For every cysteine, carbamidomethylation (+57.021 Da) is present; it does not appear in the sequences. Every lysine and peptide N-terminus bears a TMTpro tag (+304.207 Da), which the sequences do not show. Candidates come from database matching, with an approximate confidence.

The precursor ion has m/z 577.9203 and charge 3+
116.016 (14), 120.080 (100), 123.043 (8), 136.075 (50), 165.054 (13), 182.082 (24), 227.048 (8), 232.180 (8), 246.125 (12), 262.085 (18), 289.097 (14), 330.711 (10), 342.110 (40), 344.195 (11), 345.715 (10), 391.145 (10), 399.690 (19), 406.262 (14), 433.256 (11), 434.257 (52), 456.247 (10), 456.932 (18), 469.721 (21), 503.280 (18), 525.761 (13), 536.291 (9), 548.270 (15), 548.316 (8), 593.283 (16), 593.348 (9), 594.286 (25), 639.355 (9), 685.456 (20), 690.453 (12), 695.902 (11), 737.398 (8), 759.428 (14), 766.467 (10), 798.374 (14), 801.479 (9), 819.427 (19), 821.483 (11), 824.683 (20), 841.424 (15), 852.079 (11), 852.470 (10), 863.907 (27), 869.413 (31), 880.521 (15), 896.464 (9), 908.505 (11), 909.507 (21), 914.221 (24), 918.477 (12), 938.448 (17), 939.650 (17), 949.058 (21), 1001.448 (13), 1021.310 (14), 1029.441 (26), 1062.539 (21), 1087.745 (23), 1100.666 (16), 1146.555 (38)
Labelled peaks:
- y1, 182.082
- y2, 342.110
- b1, 434.257
- b2, 594.286
- b4, 798.374
- b5, 869.413
- b6, 1029.441
- a1, 406.262
- a6, 1001.448
- internal-GAC, 289.097
- F immonium, 120.080
- Y immonium, 136.075
Best hit: ECFGACLFTCY (prob. 99%)
Modifications: only the fixed ones
Calculated monoisotopic mass: 1730.7427 Da
Mass error: -2.1 ppm
Order taken from the database: F3-G4, L7-T9

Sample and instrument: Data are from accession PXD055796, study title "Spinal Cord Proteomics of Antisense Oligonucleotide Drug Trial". Sample origin: Homo sapiens. The sample: run type: fraction series; material: spinal cord tissue; extract: high-pH reversed-phase peptide fraction; fraction: 86. The proteins had been digested by trypsin. Fragmentation by HCD; spectra measured on Orbitrap Astral.